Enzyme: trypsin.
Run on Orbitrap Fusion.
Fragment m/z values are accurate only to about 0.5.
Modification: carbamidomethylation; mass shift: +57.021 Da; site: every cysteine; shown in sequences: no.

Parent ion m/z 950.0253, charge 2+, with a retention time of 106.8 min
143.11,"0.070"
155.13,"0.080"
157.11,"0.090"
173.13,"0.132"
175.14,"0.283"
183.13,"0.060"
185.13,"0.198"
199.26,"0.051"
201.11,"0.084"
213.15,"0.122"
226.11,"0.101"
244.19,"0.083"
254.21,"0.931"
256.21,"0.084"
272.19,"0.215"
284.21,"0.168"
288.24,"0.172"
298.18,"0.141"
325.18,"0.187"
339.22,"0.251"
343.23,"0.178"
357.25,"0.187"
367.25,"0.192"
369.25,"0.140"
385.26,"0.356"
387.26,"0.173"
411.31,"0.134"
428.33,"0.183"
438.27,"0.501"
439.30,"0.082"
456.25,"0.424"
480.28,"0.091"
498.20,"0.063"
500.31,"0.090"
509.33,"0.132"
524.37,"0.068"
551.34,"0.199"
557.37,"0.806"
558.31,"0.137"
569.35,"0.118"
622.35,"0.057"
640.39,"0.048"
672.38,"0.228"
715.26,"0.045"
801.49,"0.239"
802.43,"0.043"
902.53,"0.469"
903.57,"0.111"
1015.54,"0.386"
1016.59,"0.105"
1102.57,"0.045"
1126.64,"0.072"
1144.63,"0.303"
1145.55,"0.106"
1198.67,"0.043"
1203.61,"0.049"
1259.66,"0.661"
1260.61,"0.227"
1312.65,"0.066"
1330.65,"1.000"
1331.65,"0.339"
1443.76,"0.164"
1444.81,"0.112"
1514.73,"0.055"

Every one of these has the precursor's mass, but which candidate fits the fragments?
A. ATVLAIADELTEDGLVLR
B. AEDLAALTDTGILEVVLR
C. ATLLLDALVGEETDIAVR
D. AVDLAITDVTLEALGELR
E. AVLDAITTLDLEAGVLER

Choice A, ATVLAIADELTEDGLVLR. Ion types: b and y; matched: 20 for A, 6 for B, 2 for C, 4 for D and 5 for E.

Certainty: 0.99
Marked peaks:
155.13	b2-H2O
157.11	y1-H2O
173.13	b2
175.14	y1
244.19	a3
254.21	b3-H2O
272.19	b3
288.24	y2
357.25	a4
367.25	b4-H2O
369.25	y3-H2O
385.26	b4
387.26	y3
428.33	a5
438.27	b5-H2O
439.30	b5-H2O isotope
456.25	b5
500.31	y4
551.34	b6-H2O
557.37	y5
558.31	y5 isotope
569.35	b6
622.35	b7-H2O
640.39	b7
672.38	y6
801.49	y7
802.43	y7 isotope
902.53	y8
903.57	y8 isotope
1015.54	y9
1016.59	y9 isotope
1126.64	y10-H2O
1144.63	y10
1145.55	y10 isotope
1259.66	y11
1260.61	y11 isotope
1312.65	y12-H2O
1330.65	y12
1331.65	y12 isotope
1443.76	y13
1444.81	y13 isotope
1514.73	y14